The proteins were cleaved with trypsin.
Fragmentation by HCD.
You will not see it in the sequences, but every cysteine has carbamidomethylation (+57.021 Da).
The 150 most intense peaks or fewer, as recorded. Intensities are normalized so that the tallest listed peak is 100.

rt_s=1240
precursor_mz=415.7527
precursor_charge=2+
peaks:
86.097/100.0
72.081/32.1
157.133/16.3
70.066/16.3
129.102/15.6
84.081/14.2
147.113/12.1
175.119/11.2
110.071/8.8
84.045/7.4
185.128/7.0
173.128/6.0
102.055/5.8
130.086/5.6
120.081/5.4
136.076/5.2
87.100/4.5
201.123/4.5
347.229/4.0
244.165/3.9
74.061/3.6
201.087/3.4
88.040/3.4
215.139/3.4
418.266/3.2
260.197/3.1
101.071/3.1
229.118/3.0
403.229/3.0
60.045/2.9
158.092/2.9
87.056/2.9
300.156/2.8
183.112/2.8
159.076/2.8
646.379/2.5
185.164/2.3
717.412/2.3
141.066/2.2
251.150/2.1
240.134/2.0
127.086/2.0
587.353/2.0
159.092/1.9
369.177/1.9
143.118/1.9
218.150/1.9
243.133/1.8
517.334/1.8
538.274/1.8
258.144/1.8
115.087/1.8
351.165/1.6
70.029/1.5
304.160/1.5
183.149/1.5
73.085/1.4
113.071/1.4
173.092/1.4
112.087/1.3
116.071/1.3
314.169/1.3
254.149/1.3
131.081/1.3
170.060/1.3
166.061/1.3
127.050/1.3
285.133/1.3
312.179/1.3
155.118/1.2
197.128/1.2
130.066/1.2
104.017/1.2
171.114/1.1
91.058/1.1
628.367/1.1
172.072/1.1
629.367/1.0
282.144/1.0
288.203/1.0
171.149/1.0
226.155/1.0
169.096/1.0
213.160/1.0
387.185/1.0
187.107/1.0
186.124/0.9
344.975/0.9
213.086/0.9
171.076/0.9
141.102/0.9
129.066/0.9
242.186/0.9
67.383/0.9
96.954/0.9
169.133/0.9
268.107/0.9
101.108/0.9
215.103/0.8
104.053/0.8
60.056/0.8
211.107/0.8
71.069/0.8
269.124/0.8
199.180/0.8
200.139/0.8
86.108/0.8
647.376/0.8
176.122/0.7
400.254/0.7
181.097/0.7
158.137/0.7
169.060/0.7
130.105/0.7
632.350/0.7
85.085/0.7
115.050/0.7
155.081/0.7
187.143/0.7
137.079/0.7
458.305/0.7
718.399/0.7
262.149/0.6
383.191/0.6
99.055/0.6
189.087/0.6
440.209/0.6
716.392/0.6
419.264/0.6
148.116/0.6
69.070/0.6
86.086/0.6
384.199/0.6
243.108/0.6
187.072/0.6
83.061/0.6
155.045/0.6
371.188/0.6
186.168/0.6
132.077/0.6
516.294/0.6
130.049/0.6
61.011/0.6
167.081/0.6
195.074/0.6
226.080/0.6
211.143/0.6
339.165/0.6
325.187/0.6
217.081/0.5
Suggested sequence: LAEVASLK
Certainty: 99%
Modifications: none; Intensity explained: 62%; Cleavages seen: 7 of 7; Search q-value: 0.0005; Measured neutral mass: 829.491 Da
Interpreted peaks: 86.097 L/I immonium | 72.081 V immonium | 157.133 a2 | 129.102 y1-H2O | 84.081 K-NH3 immonium | 147.113 y1 | 84.045 E-H2O immonium | 185.128 b2 | 102.055 E immonium | 130.086 y1-NH3 | 87.100 L/I immonium 13C | 201.123 y4-NH3 2+ | 347.229 y3 | 201.087 internal AE | 418.266 y4 | 260.197 y2 | 229.118 internal EV | 60.045 S immonium | 300.156 internal AEV | 159.076 internal AS | 646.379 y6 | 717.412 y7 | 141.066 internal AS-H2O | 240.134 internal VAS-H2O | 143.118 internal VA-CO | 517.334 y5 | 258.144 internal VAS | 73.085 V immonium 13C | 173.092 internal AE-CO | 314.169 b3 | 131.081 internal AS-CO | 171.114 internal VA | 628.367 y6-H2O | 282.144 internal AEV-H2O | 387.185 internal EVAS | 242.186 y2-H2O | 101.108 K immonium | 211.107 internal EV-H2O | 647.376 y6 13C | 400.254 y4-H2O | 158.137 a2 13C | 85.085 K-NH3 immonium 13C | 148.116 y1 13C